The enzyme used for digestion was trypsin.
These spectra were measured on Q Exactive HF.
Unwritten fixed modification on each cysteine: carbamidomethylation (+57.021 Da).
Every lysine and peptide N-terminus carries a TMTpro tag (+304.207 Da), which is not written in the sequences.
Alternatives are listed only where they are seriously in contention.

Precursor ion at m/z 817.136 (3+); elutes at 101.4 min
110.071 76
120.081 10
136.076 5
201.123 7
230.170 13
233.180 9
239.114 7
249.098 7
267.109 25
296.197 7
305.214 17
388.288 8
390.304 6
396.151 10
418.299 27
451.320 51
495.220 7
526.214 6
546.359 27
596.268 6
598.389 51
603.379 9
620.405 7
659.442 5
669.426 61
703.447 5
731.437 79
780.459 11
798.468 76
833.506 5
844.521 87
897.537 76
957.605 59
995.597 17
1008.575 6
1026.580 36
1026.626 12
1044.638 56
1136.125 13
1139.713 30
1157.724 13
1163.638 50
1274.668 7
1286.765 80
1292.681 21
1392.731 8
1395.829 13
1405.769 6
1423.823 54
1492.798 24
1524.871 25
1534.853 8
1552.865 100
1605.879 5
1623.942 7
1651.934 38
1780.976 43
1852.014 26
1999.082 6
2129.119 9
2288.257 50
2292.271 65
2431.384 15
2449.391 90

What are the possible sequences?
1. LQGQLLSIEHEVEAFK - 99%

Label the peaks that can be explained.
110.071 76 imm(H)
120.081 10 imm(F)
136.076 5 ?
201.123 7 int. LS
230.170 13 ?
233.180 9 ?
239.114 7 int. EH-CO
249.098 7 int. EH-H2O
267.109 25 int. EH
296.197 7 ?
305.214 17 tag ion
388.288 8 ?
390.304 6 a1
396.151 10 int. EHE
418.299 27 b1
451.320 51 y1
495.220 7 int. EHEV
526.214 6 ?
546.359 27 b2
596.268 6 ?
598.389 51 y2
603.379 9 b3
620.405 7 ?
659.442 5 ?
669.426 61 y3
703.447 5 a4
731.437 79 b4
780.459 11 y4-H2O
798.468 76 y4
833.506 5 ?
844.521 87 b5
897.537 76 y5
957.605 59 b6
995.597 17 ?
1008.575 6 y6-H2O
1026.580 36 y6
1026.626 12 b7-H2O
1044.638 56 b7
1136.125 13 ?
1139.713 30 b8-H2O
1157.724 13 b8
1163.638 50 y7
1274.668 7 y8-H2O
1286.765 80 b9
1292.681 21 y8
1392.731 8 ?
1395.829 13 a10
1405.769 6 y9
1423.823 54 b10
1492.798 24 y10
1524.871 25 a11
1534.853 8 b11-H2O
1552.865 100 b11
1605.879 5 y11
1623.942 7 a12
1651.934 38 b12
1780.976 43 b13
1852.014 26 b14
1999.082 6 b15
2129.119 9 ?
2288.257 50 ?
2292.271 65 ?
2431.384 15 ?
2449.391 90 p

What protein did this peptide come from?
Dynamin-3 (Dnm3, Q08877), residues 300 to 315.

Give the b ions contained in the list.
b1, b2, b3, b4, b5, b6, b7, b8, b9, b10, b11, b12, b13, b14 and b15.

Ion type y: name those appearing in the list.
y1, y2, y3, y4, y5, y6, y7, y8, y9, y10 and y11.

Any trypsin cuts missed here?
Zero.